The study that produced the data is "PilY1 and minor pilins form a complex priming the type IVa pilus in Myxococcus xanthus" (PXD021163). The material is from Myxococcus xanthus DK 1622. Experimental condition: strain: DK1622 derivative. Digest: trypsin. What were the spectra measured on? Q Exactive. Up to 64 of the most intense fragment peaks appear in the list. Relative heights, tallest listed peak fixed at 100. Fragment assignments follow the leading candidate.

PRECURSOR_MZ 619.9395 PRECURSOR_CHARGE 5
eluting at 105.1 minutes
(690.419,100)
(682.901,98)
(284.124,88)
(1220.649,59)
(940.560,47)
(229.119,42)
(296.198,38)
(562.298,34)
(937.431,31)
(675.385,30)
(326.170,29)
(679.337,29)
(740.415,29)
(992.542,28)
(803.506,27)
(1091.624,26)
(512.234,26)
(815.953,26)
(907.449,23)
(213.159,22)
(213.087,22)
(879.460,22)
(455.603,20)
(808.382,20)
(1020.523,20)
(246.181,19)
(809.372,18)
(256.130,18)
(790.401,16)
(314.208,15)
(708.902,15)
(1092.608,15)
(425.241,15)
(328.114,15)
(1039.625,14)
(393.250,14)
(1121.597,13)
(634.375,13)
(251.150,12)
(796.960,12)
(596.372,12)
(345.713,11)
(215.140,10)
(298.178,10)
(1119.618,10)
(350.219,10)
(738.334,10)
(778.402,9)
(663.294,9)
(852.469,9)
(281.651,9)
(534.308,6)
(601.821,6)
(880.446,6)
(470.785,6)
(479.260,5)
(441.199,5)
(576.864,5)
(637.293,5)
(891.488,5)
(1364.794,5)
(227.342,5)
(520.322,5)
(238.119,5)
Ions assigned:
690.419  y6
682.901  y12^2
284.124  internal EPG
1220.649  b11
940.560  y8
229.119  internal VE
296.198  b3-18
562.298  internal PDLVH
675.385  internal PDLVHI
326.170  internal VEP
740.415  y13^2
992.542  b9
803.506  y7
512.234  internal PGELD
213.159  internal IV
213.087  internal DP
879.460  b8
455.603  y12^3
246.181  y2
314.208  b3
425.241  internal PDLV
328.114  internal DPD
1039.625  y9
393.250  y3
634.375  y11^2
251.150  internal HI
796.960  y14^2
345.713  y6^2
215.140  internal TI
298.178  internal IPS
350.219  internal HIV
852.469  y15-18^2
601.821  b11-18^2
470.785  y8^2
479.260  internal EHIV
441.199  internal LDPD
576.864  y10^2
1364.794  y12
520.322  y9^2
First choice: VTIVEAEHIVEPGELDPDLVHIPSIFVK
Conf.: almost certain, 99%
PTMs: none; Calculated mass: 3094.6591 Da; Matched intensity: 73%; Bond coverage: 15 of 27; Species: Myxococcus xanthus; Stretches of unproven order: V1-I3, V4-H8, V10-E11, P12-E14, P23-I25, V27-K28